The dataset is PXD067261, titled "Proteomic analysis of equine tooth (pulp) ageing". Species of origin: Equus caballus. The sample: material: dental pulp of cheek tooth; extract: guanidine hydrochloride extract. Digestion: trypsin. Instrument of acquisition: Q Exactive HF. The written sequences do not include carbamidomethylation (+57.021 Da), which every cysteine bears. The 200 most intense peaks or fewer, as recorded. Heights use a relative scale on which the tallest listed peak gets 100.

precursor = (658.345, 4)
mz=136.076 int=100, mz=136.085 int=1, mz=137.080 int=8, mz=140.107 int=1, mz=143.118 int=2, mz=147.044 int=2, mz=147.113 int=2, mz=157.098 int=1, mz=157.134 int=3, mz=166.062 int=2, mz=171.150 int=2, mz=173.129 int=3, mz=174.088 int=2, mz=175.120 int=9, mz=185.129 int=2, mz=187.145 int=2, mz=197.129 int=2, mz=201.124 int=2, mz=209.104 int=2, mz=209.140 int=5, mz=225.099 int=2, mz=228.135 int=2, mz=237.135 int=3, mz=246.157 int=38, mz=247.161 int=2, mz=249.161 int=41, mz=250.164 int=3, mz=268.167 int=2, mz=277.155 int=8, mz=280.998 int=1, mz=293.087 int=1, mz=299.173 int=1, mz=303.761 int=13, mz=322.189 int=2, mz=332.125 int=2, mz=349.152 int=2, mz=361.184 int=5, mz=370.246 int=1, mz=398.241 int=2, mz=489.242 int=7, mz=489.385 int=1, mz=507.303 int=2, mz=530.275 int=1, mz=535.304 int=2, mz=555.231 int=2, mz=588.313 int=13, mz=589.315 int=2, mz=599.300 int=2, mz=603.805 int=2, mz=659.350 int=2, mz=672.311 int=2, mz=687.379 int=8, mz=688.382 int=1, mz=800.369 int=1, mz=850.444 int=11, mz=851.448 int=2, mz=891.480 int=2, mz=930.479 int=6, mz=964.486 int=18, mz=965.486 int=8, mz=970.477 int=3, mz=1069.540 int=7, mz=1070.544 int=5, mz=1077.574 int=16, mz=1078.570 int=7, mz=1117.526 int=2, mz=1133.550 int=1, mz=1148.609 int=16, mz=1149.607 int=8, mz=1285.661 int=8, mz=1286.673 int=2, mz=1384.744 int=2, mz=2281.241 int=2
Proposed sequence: YLNSFSHVGAGIVHAINYVVQDAR
Posterior probability: 0.99
Alternative assignments: nothing close
Molecular formula: C119H180N34O34; Calculated mass: 2629.3401 Da; Explained intensity: 81%; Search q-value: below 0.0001; Source protein: Collagen alpha-2(VI) chain (COL6A2, A0A9L0T114); Protein positions: 905-928; Neutral mass: 2629.351 Da; Order not shown by the fragments: Y1-L2, N3-H7, V8-G11
What each peak is: 136.076 imm. Y, 137.080 imm. Y M+1, 157.098 internal-VG, 157.134 internal-AI-CO, 175.120 y1, 185.129 internal-AI, 209.104 internal-HA, 209.140 internal-HV-CO, 225.099 internal-SH, 228.135 internal-LN, 237.135 internal-HV, 246.157 y2, 247.161 y2 M+1, 249.161 a2, 250.164 a2 M+1, 277.155 b2, 299.173 internal-AIN, 322.189 internal-HAI, 349.152 internal-NSF, 361.184 y3, 489.242 y4, 588.313 y5, 589.315 y5 M+1, 687.379 y6, 688.382 y6 M+1, 850.444 y7, 851.448 y7 M+1, 891.480 y17^2+, 964.486 y8, 965.486 y8 M+1, 1077.574 y9, 1078.570 y9 M+1, 1133.550 b11, 1148.609 y10, 1149.607 y10 M+1, 1285.661 y11, 1286.673 y11 M+1, 1384.744 y12